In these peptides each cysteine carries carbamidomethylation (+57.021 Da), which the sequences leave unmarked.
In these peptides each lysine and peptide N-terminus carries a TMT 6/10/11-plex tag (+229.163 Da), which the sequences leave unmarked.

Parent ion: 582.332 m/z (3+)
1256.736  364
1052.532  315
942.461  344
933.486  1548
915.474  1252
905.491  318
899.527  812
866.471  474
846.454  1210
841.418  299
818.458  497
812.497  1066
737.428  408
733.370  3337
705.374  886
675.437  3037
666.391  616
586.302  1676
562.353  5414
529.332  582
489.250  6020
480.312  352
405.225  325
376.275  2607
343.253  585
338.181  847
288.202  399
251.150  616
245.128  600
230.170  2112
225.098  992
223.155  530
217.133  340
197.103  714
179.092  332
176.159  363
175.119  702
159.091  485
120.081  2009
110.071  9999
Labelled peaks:
110.071 imm. H
489.250 b3
562.353 y2
733.370 b5
675.437 y3
376.275 y1
230.170 tag ion
120.081 imm. F
586.302 b4
933.486 b7
915.474 b7-H2O
846.454 b6
812.497 y4
225.098 int. SH
705.374 a5
338.181 int. ISH
899.527 y5
197.103 int. SH-CO
251.150 int. HL
245.128 int. PF
223.155 int. HL-CO
818.458 a6
159.091 imm. W
1256.736 y8
217.133 int. PF-CO
905.491 a7
1052.532 b8-H2O
Top candidate: SGDPFISHLWK (confidence 99%)
PTMs: only the fixed ones
Molecular formula: C77[13C]8H127N17[15N]2O20
Cleavages seen: 8 of 10
Measured neutral mass: 1743.974 Da
Residues whose order the peaks leave open: S1-D3

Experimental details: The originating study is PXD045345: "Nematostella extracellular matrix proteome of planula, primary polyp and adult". This sample is of Nematostella vectensis origin. Conditions of this sample: material: decellularized mesoglea (extracellular matrix). The proteins had been digested by trypsin. MS/MS acquired on Q Exactive.